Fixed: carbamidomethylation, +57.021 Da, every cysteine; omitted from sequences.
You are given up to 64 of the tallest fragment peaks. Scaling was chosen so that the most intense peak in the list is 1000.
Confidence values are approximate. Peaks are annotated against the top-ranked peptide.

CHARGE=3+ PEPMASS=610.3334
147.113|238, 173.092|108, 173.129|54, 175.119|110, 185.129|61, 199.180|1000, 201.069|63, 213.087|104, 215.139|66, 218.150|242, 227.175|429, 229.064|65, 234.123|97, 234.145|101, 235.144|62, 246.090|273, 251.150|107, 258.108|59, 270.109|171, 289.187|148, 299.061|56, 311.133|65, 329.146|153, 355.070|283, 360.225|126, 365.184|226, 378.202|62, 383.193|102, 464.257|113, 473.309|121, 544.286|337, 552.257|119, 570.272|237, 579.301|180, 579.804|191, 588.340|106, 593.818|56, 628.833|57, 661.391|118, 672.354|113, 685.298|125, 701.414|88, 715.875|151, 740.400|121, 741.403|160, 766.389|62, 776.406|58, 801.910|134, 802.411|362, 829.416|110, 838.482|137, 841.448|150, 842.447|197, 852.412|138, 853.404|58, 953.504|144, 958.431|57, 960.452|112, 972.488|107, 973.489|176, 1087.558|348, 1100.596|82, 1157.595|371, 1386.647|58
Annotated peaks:
y(1)	147.113
int(AT)	173.092
int(IA)	185.129
a(2)	199.180
y(2)	218.150
b(2)	227.175
int(HL)	251.150
y(3)	289.187
y(4)	360.225
y(5)	473.309
y(11)++	579.301
y(11)++ iso1	579.804
y(6)	588.340
y(12)++	628.833
y(13)++	672.354
y(7)	701.414
y(14)++	715.875
y(15)++	766.389
y(16)++	801.910
y(8)	838.482
y(9)	953.504
b(10)-H2O	973.489
y(11)	1157.595
Top hit: IIATSSVGFDHLDIAAAK
ID confidence: 99%
Modified residues: none | Chemical formula: C82H133N21O26 | Precursor error: +2.9 ppm | Explained intensity: 45% | Backbone bonds with an ion: 15 of 17 | From protein: Hxdroxypyruvate reductase (Bd3195, Q6MIG3) | Organism: Bdellovibrio bacteriovorus | Order not shown by the fragments: G8-F9

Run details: The sample: organism: Bdellovibrio bacteriovorus; material: cells; extract: whole cell extract; method: Q Exactive, HCD, 120 min gradient. The proteins underwent trypsin digestion. Fragmentation = HCD.